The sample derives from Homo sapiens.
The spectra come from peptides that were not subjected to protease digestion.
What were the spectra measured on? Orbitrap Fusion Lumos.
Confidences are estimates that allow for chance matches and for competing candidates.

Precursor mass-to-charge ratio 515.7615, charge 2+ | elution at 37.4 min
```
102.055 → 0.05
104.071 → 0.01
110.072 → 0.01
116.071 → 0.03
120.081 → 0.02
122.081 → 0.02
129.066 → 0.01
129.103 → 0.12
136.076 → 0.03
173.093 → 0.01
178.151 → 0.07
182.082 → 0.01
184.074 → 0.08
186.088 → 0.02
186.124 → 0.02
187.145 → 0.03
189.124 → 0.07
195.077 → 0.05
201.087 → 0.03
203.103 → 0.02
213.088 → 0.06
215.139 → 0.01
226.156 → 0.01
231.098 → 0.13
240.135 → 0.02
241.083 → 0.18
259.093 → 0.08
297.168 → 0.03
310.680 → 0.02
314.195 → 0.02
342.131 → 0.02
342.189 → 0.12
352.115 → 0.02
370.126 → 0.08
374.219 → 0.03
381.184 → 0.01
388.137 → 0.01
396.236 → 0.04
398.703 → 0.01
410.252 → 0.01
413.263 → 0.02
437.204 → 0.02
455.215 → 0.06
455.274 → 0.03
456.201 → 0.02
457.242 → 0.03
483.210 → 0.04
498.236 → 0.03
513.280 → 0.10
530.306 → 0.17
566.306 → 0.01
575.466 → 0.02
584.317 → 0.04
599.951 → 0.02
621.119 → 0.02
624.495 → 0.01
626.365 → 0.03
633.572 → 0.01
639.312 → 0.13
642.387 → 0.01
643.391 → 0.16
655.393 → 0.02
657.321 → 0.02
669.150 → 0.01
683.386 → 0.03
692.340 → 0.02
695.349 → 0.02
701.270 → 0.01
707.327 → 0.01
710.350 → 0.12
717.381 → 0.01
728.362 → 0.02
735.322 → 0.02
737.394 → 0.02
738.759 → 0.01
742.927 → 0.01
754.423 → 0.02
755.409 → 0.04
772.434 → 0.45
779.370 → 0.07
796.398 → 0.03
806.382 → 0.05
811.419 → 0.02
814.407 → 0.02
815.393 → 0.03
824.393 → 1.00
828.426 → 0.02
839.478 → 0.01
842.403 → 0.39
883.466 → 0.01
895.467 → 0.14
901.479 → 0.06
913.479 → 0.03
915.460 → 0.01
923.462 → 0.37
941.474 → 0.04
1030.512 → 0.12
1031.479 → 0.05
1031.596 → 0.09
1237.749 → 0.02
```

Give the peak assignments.
* 189.124 = y2 +VA
* 530.306 = y5 +RAN
* 643.391 = y6 +I
* 772.434 = y7 +E
* 901.479 = y8 +E
* 259.093 = b2 +EE
* 388.137 = b3 +E
* 657.321 = b5 +IR
* 728.362 = b6 +A
* 842.403 = b7 +N
* 941.474 = b8 +V
* 513.280 = y5-NH3
* 626.365 = y6-NH3
* 754.423 = y7-H2O
* 755.409 = y7-NH3
* 883.466 = y8-H2O
* 241.083 = b2-H2O
* 370.126 = b3-H2O
* 483.210 = b4-H2O
* 639.312 = b5-H2O
* 710.350 = b6-H2O
* 824.393 = b7-H2O
* 923.462 = b8-H2O
* 102.055 = a1
* 231.098 = a2
* 814.407 = a7
* 913.479 = a8
* 186.088 = internal AN
* 342.189 = internal RAN
* 455.274 = internal IRAN

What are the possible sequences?
EEEIRANVA - 0.99

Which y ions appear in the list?
y2, y5, y6, y7 and y8.

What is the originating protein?
Syntenin-1 (SDCBP, O00560), residues 63 to 71.